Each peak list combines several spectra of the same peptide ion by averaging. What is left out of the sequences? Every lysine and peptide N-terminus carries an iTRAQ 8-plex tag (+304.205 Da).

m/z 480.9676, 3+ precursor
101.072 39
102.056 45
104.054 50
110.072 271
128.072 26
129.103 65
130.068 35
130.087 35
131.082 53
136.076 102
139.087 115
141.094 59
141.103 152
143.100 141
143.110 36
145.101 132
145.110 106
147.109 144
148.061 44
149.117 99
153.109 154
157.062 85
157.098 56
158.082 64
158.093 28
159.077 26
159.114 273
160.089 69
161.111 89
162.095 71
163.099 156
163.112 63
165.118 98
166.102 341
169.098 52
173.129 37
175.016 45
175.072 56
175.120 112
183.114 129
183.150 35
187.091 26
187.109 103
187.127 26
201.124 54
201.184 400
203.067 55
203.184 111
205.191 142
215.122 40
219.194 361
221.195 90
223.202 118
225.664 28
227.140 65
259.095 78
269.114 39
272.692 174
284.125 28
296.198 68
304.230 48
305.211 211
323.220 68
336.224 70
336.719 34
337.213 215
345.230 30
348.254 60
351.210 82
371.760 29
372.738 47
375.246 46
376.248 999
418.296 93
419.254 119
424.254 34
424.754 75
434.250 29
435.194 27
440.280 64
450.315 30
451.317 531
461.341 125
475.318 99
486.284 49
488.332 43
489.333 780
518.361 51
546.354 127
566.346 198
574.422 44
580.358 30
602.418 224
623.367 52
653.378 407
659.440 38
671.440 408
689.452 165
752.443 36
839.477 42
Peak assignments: {"451.317": "y1 +K", "566.346": "y2 +D", "653.378": "y3 +S", "752.443": "y4 +V", "839.477": "y5 +S", "376.248": "b1 +A", "489.333": "b2 +L", "602.418": "b3 +L", "689.452": "b4 +S", "671.440": "b4-18", "348.254": "a1", "461.341": "a2", "574.422": "a3", "305.211": "cleaved tag"}
Possible sequences:
- ALLSVSDK 0.99
Modifications: only the fixed ones
Molecular formula: C50[13C]14H113N15[15N]2O19
Bond coverage: 7 of 7
Order taken from the database: none

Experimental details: organism=Escherichia coli. The data were collected using HCD fragmentation.